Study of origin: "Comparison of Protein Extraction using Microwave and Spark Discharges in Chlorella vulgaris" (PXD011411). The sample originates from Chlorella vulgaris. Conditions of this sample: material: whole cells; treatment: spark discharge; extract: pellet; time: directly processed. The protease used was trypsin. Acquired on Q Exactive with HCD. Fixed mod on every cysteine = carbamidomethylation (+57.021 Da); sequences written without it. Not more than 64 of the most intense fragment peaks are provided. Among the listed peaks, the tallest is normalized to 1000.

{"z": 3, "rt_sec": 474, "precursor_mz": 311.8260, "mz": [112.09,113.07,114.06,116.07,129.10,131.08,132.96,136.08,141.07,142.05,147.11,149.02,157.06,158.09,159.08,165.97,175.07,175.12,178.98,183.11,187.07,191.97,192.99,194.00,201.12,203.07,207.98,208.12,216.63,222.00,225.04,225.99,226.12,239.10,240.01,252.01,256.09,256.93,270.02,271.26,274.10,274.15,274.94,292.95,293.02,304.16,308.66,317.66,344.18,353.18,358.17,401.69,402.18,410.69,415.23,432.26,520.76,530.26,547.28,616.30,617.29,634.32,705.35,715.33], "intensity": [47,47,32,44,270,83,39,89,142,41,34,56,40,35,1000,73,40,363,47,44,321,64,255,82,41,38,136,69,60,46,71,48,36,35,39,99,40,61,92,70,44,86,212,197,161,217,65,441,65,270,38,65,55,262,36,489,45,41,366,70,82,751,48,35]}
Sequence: IDASDKER
Confidence: 99%
Not ruled out: none
Formula: C37H64N12O16
Mass error: -0.2 ppm
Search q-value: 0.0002
Measured neutral mass: 932.456 Da
Fragment assignments: imm R-NH3 112.09, int(AS-CO) 131.08, int(AS-H2O) 141.07, y1-NH3+ 158.09, int(AS) 159.08, int(SD-CO) 175.07, y1+ 175.12, int(DA) 187.07, a2+ 201.12, int(SD) 203.07, y3-NH3++ 208.12, y3++ 216.63, int(DAS-H2O) 256.09, int(DAS) 274.10, y4++ 274.15, y2+ 304.16, y5-H2O++ 308.66, y5++ 317.66, y6-H2O++ 344.18, y6++ 353.18, y7-H2O++ 401.69, y7-NH3++ 402.18, y7++ 410.69, y3-NH3+ 415.23, y3+ 432.26, y4-NH3+ 530.26, y4+ 547.28, y5-H2O+ 616.30, y5-NH3+ 617.29, y5+ 634.32, y6+ 705.35